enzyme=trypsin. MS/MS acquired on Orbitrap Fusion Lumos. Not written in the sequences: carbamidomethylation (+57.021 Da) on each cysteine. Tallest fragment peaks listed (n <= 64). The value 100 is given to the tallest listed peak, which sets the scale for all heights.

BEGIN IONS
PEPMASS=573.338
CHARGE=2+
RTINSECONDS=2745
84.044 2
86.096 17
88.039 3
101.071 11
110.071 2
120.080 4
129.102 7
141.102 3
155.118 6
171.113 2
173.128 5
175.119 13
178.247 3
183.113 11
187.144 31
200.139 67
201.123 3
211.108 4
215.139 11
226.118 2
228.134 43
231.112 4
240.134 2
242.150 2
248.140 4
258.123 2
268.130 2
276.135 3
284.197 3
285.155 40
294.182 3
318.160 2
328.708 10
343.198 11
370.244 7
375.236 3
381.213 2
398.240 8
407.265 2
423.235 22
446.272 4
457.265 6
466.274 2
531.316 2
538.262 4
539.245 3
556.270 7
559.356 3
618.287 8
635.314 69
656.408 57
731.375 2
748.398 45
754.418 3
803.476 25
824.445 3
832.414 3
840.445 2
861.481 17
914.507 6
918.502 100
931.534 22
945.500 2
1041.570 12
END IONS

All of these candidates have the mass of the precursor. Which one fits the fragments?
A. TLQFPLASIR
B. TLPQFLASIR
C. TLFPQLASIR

Answer: A
b and y ions matched in the spectrum: 11 for A, 7 for B and 7 for C.

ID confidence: 0.99
Peak annotations:
175.12  y1
375.24  y3
446.27  y4
559.36  y5
656.41  y6
328.71  y6++
803.48  y7
931.53  y8
466.27  y8++
215.14  b2
343.20  b3
914.51  y8-NH3
457.27  y8-H2O++
754.42  b7-NH3
187.14  a2
84.04  imm Q-NH3
86.10  imm L/I
101.07  imm Q
120.08  imm F